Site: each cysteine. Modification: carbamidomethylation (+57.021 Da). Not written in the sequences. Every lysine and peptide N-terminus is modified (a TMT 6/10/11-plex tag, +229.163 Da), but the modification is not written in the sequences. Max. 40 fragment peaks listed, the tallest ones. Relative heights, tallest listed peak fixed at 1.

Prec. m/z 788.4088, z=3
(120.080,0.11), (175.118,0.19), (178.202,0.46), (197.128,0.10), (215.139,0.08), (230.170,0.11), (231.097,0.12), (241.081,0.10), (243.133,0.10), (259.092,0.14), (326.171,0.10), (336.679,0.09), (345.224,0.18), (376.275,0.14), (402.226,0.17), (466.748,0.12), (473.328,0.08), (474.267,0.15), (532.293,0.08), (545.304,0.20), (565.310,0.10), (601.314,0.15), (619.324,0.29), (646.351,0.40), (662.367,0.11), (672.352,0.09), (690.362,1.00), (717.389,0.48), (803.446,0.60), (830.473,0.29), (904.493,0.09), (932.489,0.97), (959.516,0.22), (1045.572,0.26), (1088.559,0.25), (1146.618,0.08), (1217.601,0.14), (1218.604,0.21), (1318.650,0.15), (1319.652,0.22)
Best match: GSASSALELTEEELATAEAVR
Probability: 99%
Molecular formula: C96[13C]4H168N25[15N]O39
Error: -0.9 ppm
Backbone bonds with an ion: 16 of 20
Source protein: Cytosolic 10-formyltetrahydrofolate dehydrogenase (Aldh1l1, Q8R0Y6)
Location: 308-328
What each peak is:
690.362 → b6
932.489 → b8
803.446 → b7
717.389 → y7
646.351 → y6
830.473 → y8
619.324 → b5
1045.572 → b9
1088.559 → y10
959.516 → y9
1319.652 → y12 isotope
545.304 → y5
175.118 → y1
345.224 → y3
601.314 → b5-H2O
1318.650 → y12
474.267 → y4
259.092 → internal-EE
1217.601 → y11
231.097 → internal-TE
230.170 → cleaved tag
662.367 → a6
243.133 → internal-LE
241.081 → internal-EE-H2O
197.128 → internal-LT-H2O
672.352 → b6-H2O
904.493 → a8
532.293 → b4
215.139 → internal-LT
1146.618 → b10

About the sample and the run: Sample source (organism): Mus musculus. Experimental condition: run type: fraction series; material: liver; genotype: Hlcs floxed; time: 24 h fasted; tmt mix: eGFP-injected control and iCre-injected Hlcs liver knockout; fraction: 8. Proteolytic enzyme: trypsin. MS instrument: Orbitrap Fusion Lumos | fragmentation: HCD.